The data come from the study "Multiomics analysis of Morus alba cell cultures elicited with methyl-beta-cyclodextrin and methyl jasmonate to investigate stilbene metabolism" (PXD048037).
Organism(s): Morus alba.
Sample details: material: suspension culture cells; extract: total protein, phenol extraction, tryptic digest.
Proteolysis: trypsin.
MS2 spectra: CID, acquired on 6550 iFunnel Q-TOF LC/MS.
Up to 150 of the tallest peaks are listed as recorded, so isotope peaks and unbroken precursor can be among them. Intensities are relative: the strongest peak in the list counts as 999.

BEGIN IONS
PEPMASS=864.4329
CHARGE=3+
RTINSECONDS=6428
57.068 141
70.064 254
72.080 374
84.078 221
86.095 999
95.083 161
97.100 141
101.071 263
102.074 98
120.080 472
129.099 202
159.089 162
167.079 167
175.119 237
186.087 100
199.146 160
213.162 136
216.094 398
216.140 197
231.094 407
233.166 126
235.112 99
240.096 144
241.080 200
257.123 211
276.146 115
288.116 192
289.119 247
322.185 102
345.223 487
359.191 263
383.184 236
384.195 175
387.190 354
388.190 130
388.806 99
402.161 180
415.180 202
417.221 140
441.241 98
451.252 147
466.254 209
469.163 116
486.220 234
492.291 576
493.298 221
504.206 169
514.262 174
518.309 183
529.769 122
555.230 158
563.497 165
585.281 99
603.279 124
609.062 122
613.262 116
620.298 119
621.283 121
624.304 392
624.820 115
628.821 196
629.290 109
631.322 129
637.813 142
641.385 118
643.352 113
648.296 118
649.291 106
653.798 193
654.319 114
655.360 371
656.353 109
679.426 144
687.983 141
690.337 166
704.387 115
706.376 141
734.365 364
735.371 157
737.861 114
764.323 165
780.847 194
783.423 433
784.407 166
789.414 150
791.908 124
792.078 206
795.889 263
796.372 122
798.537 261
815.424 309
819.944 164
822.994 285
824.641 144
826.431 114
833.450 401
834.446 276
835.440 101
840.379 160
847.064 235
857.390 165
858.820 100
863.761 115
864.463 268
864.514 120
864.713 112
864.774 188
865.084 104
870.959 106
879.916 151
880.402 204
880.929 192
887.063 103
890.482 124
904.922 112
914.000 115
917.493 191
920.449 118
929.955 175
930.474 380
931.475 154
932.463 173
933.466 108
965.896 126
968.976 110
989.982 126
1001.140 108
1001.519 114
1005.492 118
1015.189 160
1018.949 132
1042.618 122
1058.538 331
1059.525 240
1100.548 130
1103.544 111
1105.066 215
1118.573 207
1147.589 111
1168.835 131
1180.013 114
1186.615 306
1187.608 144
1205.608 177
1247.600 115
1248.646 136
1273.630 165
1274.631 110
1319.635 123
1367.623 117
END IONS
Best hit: TEGVSFLVGDLEASQGAFQYFGLR
How sure: near certain
Modifications: none
Monoisotopic mass: 2590.2704 Da
Intensity explained: 40%
Cleavages seen: 20 of 23
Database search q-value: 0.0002
From protein: Protein disulfide-isomerase (L484_013361, W9R743)
Position in protein: 296-319
Order not fixed by the main ion series: T1-E2, G9-D10, G22-L23
Assigned peaks:
175.119	y_1
345.223	y_3
492.291	y_4
655.360	y_5
783.423	y_6
930.474	y_7
1001.519	y_8
1058.538	y_9
529.769	y_9 2+
1186.615	y_10
1273.630	y_11
879.916	y_16 2+
1059.525	y_19 2+
231.094	b_2
288.116	b_3
387.190	b_4
621.283	b_6
734.365	b_7
833.450	b_8
1005.492	b_10
1118.573	b_11
1247.600	b_12
585.281	y_10-NH3 2+
920.449	y_17-H2O 2+
603.279	b_6-H2O
815.424	b_8-H2O
1100.548	b_11-H2O
359.191	a_4
706.376	a_7
257.123	int. QGA
415.180	int. GDLE
72.080	imm. V
86.095	imm. L/I
101.071	imm. Q
120.080	imm. F
388.190	b_4 isotope
493.298	y_4 isotope
735.371	b_7 isotope
834.446	b_8 isotope
931.475	y_7 isotope
1187.608	y_10 isotope
1274.631	y_11 isotope